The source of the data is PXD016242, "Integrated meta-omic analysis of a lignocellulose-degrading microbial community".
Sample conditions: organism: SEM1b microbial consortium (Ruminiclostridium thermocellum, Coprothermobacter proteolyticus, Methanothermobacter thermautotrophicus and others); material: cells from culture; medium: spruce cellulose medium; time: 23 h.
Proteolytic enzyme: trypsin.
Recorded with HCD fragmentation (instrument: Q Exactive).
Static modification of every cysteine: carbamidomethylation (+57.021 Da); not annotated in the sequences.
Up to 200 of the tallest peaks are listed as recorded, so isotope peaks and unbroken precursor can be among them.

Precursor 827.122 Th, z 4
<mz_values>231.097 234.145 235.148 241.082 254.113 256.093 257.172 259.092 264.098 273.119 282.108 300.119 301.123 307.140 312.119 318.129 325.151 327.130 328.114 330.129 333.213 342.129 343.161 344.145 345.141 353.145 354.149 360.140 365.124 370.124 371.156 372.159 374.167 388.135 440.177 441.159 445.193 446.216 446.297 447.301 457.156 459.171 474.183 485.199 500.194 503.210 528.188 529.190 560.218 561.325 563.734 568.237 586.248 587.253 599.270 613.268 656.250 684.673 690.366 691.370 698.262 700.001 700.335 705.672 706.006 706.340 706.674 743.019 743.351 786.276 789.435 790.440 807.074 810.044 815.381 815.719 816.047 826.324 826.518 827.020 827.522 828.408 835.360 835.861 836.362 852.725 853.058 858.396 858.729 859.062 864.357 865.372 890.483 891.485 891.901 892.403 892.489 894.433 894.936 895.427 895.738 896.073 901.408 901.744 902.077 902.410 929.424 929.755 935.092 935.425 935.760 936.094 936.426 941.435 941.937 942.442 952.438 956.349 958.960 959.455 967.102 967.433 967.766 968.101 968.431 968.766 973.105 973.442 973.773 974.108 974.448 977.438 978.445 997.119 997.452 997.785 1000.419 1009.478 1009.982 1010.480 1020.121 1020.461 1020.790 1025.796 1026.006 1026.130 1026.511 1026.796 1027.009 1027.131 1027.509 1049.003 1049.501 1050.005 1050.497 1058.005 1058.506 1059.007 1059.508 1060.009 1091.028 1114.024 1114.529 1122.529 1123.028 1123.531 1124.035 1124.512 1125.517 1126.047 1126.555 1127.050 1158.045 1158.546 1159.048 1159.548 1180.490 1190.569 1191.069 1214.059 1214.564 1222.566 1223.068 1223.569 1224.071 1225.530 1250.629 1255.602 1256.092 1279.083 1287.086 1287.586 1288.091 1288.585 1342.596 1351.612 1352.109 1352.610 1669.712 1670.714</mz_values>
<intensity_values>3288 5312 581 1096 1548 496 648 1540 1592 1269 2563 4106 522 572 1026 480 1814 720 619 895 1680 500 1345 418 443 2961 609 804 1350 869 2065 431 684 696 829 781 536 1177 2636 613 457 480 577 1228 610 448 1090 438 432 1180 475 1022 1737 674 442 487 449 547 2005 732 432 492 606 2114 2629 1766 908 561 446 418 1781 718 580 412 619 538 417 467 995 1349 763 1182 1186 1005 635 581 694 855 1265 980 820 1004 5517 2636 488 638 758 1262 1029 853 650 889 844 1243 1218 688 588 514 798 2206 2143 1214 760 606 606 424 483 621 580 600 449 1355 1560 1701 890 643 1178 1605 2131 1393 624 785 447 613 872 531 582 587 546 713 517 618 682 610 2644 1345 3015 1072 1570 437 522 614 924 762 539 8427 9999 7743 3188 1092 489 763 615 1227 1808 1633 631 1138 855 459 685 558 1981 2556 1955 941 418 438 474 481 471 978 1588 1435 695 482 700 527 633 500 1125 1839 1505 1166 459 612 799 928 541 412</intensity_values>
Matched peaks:
b2+: 231.097
y2+: 234.145
y2+ iso1: 235.148
internal EE-H2O: 241.082
internal EE: 259.092
internal SAN: 273.119
b3-H2O+: 300.119
b3-H2O+ iso1: 301.123
internal EEA-H2O: 312.119
b3+: 318.129
internal NTE-H2O: 327.130
internal EEA: 330.129
y3+: 333.213
internal TEE-H2O: 342.129
internal VED: 344.145
internal NTE: 345.141
internal TEE: 360.140
internal EEE-H2O: 370.124
b4-H2O+: 371.156
b4-H2O+ iso1: 372.159
internal TSAN: 374.167
internal EEE: 388.135
internal TVED: 445.193
y4+: 446.297
y4+ iso1: 447.301
internal EEEA: 459.171
internal NTEE: 474.183
b5-H2O+: 485.199
b5+: 503.210
y5+: 561.325
b6-H2O+: 586.248
b6-H2O+ iso1: 587.253
y6+: 690.366
y6+ iso1: 691.370
y18+++: 705.672
y18+++ iso1: 706.006
y18+++ iso2: 706.340
y18+++ iso3: 706.674
y7+: 789.435
y7+ iso1: 790.440
y21+++: 815.381
y21+++ iso1: 815.719
y21+++ iso2: 816.047
y22+++: 858.396
y22+++ iso1: 858.729
y22+++ iso2: 859.062
y8+: 890.483
y8+ iso1: 891.485
y8+ iso2: 892.489
y15++: 894.433
y15++ iso1: 894.936
y23+++: 901.408
y23+++ iso1: 901.744
y23+++ iso2: 902.077
y23+++ iso3: 902.410
y24+++: 935.092
y24+++ iso1: 935.425
y24+++ iso2: 935.760
y24+++ iso3: 936.094
y16++: 958.960
y16++ iso1: 959.455
y25+++: 973.105
y25+++ iso1: 973.442
y25+++ iso2: 973.773
y25+++ iso3: 974.108
y17++: 1009.478
y17++ iso1: 1009.982
y17++ iso2: 1010.480
y27+++: 1025.796
y18-CH4SO++: 1026.006
y27+++ iso1: 1026.130
y18-CH4SO++ iso1: 1026.511
y18-CH4SO++ iso2: 1027.009
y18-CH4SO++ iso3: 1027.509
y18-H2O++: 1049.003
y18-NH3++: 1049.501
y18-NH3++ iso1: 1050.005
y18++: 1058.005
y18++ iso1: 1058.506
y18++ iso2: 1059.007
y18++ iso3: 1059.508
y19++: 1122.529
y19++ iso1: 1123.028
y19++ iso2: 1123.531
y19++ iso3: 1124.035
y20-CH4SO++: 1126.047
y20-CH4SO++ iso1: 1126.555
y20-CH4SO++ iso2: 1127.050
y20++: 1158.045
y20++ iso1: 1158.546
y20++ iso2: 1159.048
y20++ iso3: 1159.548
y21-CH4SO++: 1190.569
y21-CH4SO++ iso1: 1191.069
y21-NH3++: 1214.059
y21-NH3++ iso1: 1214.564
y21++: 1222.566
y21++ iso1: 1223.068
y21++ iso2: 1223.569
y21++ iso3: 1224.071
y11+: 1250.629
y22++: 1287.086
y22++ iso1: 1287.586
y22++ iso2: 1288.091
y22++ iso3: 1288.585
y23-H2O++: 1342.596
y23++: 1351.612
y23++ iso1: 1352.109
y23++ iso2: 1352.610
Ranking:
1. ETSANTEEEAEPTEHREDM[Oxidation]NVTVEDLVSK (confident)
Modified residues: oxidation on M19 | Chemical formula: C133H213N37O59S | Bonds covered: 21 of 28 | Species: Acetivibrio thermocellus